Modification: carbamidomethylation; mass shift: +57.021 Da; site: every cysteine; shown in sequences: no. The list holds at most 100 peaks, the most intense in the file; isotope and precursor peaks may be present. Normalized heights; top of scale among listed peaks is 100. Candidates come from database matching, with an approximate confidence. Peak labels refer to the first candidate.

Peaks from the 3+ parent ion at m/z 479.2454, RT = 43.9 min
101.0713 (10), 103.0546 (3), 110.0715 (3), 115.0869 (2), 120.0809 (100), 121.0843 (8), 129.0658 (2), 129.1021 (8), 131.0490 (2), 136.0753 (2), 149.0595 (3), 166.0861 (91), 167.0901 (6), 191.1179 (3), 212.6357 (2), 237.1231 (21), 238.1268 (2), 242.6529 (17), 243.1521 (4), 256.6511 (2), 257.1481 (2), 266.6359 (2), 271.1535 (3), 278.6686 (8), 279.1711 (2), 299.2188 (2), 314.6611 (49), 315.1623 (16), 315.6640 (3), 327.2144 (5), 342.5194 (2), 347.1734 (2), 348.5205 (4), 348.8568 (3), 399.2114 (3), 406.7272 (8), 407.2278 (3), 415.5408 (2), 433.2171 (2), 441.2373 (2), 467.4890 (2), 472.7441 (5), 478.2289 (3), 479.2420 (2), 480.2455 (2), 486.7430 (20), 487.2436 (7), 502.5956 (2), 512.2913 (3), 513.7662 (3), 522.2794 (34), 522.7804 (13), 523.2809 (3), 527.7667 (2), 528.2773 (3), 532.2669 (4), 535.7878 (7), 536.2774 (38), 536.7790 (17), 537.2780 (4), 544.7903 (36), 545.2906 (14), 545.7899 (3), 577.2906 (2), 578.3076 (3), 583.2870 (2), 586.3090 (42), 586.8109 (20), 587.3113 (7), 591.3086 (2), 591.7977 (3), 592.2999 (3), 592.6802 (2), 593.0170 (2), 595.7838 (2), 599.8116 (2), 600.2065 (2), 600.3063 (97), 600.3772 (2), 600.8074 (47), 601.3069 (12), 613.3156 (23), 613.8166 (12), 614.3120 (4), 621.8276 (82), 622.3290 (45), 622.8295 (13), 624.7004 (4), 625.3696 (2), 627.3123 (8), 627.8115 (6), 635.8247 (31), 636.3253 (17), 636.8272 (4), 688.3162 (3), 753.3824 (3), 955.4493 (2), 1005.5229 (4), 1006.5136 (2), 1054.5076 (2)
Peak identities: 166.0861 -> y1+, 237.1231 -> y2+, 583.2870 -> y11++, 271.1535 -> b3+, 399.2114 -> b5+, 512.2913 -> b6+, 256.6511 -> b6++, 406.7272 -> b9++, 486.7430 -> b10++, 536.2774 -> b11++, 600.3063 -> b12++, 635.8247 -> b13++, 347.1734 -> y3-H2O+, 955.4493 -> b10-NH3+, 527.7667 -> b11-NH3++, 591.7977 -> b12-NH3++, 627.3123 -> b13-NH3++, 479.2420 -> parent+++, 129.0658 -> int. GA, 101.0713 -> imm. Q, 120.0809 -> imm. F, 121.0843 -> imm. F iso1, 167.0901 -> y1+ iso1, 238.1268 -> y2+ iso1, 407.2278 -> b9++ iso1, 487.2436 -> b10++ iso1, 536.7790 -> b11++ iso1, 537.2780 -> b11++ iso2, 592.2999 -> b12-NH3++ iso1, 600.8074 -> b12++ iso1, 601.3069 -> b12++ iso2, 627.8115 -> b13-NH3++ iso1, 636.3253 -> b13++ iso1, 636.8272 -> b13++ iso2
Rank 1: GGRGALGSRCVQAF
Conf.: almost certain, 99%
Competing matches: none
PTMs: only the fixed ones
Chemical formula: C59H98N22O18S
Monoisotopic mass: 1434.7150 Da
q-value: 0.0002
Order taken from the database: G1-R3, G4-A5, G7-R9

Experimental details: The sample was prepared from Homo sapiens. Sample conditions: material: prefrontal cortex, sarkosyl-insoluble filament extract; clinical group: FTLD-TDP type C; extract: sarkosyl-insoluble, chymotrypsin digest; fraction: 4. Protease: chymotrypsin. Instrument = Q Exactive Plus; fragmentation = HCD.